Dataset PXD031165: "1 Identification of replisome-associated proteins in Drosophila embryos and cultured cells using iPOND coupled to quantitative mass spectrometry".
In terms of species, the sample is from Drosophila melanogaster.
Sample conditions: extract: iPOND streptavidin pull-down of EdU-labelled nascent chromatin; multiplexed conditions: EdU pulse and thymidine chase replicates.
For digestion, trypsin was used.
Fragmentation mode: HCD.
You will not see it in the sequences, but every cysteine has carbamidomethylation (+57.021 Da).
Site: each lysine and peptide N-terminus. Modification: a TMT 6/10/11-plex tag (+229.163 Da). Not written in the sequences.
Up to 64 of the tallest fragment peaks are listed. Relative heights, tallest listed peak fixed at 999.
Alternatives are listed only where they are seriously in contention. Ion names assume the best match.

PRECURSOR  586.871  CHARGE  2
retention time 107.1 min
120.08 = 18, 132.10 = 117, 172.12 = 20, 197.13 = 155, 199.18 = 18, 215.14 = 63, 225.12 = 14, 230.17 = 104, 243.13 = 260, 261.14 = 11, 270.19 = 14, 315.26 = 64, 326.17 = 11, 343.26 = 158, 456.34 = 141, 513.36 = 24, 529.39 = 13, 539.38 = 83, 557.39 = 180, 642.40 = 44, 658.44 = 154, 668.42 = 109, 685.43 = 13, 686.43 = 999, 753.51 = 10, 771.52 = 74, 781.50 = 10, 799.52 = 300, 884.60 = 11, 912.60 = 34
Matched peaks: y1 at 132.10, y2 at 261.14, b1 at 343.26, b2 at 456.34, b3 at 557.39, b4 at 686.43, b5 at 799.52, b6 at 912.60, y2-H2O at 243.13, b3-H2O at 539.38, b4-H2O at 668.42, b5-H2O at 781.50, a1 at 315.26, a3 at 529.39, a4 at 658.44, a5 at 771.52, a6 at 884.60, internal-LT-H2O at 197.13, internal-LT at 215.14, intact tag at 230.17
Sequences that fit:
  ILTEILEL	0.99
Elemental formula: C52[13C]4H98N9[15N]O16 | Explained intensity: 94% | Source protein: Phosphomannomutase (Pmm2, Q9VTZ6) | Residues: 247-254 | Species: Drosophila melanogaster | Observed mass: 1171.727 Da